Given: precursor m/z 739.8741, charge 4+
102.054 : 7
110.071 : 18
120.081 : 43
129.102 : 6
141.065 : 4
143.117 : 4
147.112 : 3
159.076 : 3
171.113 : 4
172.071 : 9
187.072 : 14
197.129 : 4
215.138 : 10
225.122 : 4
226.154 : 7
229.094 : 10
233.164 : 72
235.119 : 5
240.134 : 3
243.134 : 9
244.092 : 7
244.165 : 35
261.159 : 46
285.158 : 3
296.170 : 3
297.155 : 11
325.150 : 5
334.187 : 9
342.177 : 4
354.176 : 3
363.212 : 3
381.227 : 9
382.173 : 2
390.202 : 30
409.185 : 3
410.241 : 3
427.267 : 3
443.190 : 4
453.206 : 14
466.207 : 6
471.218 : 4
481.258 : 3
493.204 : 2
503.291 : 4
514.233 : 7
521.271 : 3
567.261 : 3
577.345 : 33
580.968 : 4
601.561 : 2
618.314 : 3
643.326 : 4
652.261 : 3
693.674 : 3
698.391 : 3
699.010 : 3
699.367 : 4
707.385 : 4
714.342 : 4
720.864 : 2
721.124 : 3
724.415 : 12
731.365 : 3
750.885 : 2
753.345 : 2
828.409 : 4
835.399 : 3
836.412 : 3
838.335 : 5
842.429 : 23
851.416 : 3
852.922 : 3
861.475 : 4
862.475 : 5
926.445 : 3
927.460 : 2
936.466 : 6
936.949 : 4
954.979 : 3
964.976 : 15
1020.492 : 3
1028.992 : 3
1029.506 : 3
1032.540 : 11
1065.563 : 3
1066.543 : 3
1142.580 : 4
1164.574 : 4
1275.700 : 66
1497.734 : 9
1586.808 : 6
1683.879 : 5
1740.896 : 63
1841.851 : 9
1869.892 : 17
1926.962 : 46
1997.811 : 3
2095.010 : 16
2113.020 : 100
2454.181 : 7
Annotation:
mz,ion
102.054,imm E
110.071,imm H
120.081,imm F
129.102,y1-H2O
143.117,int. LG-CO
147.112,y1
159.076,int. GE-CO
171.113,int. LG
172.071,int. GN
187.072,int. GE
197.129,int. PV
215.138,int. LE-CO
225.122,int. LE-H2O
226.154,y2-H2O
229.094,int. GNG
233.164,a2
235.119,int. HP
243.134,int. LE
244.092,int. GEG
244.165,y2
261.159,b2
285.158,int. LGN
334.187,int. PVH
342.177,int. LGNG
363.212,y3-H2O
381.227,y3
390.202,b3
409.185,int. PSSH
481.258,int. HFPV
503.291,b4
577.345,y5
580.968,y16^3
707.385,y6-NH3
714.342,b7-NH3
724.415,y6
731.365,b7
842.429,y15^2
861.475,y7
954.979,y18-H2O^2
1065.563,y9
1275.700,y11
1586.808,y14
1683.879,y15
1740.896,y16
1926.962,y18
2095.010,y20-H2O
2113.020,y20
2454.181,y24
Call: FLELGNGLGEGEGPSSHPLGFHFPVHPK
Posterior probability: 0.99
Chemical formula: C137H198N36O38
Monoisotopic mass: 2955.4668 Da
Observed mass: 2955.467 Da
Stretches of unproven order: F1-L2, G5-G7, G9-E10, G11-E12, S15-H17, P18-L19, G20-F21, P24-V25

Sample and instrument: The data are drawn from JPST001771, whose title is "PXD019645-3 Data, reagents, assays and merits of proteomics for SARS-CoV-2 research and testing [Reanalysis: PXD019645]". Experimental condition: material: cells. Digest: trypsin. The spectra were recorded on Orbitrap Fusion Lumos.